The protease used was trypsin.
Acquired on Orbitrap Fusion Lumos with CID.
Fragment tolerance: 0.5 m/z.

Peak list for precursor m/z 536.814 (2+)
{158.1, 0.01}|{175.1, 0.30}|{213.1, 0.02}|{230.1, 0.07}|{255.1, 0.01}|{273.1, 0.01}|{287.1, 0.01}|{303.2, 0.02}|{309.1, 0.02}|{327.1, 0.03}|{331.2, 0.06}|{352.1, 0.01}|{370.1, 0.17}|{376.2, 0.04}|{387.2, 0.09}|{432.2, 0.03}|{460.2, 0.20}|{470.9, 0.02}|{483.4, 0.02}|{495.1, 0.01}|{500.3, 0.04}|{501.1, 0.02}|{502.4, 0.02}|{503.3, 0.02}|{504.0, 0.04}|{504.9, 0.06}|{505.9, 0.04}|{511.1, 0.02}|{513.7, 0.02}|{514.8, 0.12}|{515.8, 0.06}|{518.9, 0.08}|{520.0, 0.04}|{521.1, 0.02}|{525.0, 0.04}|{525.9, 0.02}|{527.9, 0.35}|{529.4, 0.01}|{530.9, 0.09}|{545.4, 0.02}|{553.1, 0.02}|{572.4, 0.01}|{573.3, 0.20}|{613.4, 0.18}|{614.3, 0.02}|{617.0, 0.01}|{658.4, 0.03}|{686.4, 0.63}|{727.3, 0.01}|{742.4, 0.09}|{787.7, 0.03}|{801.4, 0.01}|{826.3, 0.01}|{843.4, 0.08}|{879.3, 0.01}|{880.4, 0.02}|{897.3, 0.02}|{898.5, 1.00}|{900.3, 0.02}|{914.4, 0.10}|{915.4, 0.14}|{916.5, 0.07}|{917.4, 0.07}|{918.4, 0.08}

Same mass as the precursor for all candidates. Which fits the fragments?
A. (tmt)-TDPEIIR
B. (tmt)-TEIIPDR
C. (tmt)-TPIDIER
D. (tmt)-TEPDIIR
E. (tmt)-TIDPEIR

(tmt)-TEIIPDR, candidate B.

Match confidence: almost certain, 99%
Peak labels: 898.5 [b6]; 686.4 [b4]; 527.9 [prec-H2O++]; 175.1 [y1]; 573.3 [b3]; 460.2 [b2]; 613.4 [y5]; 370.1 [y3-NH3]; 742.4 [y6]; 387.2 [y3]; 331.2 [b1]; 500.3 [y4]; 658.4 [a4]; 432.2 [a2]; 614.3 [y5 M+1]; 501.1 [y4 M+1]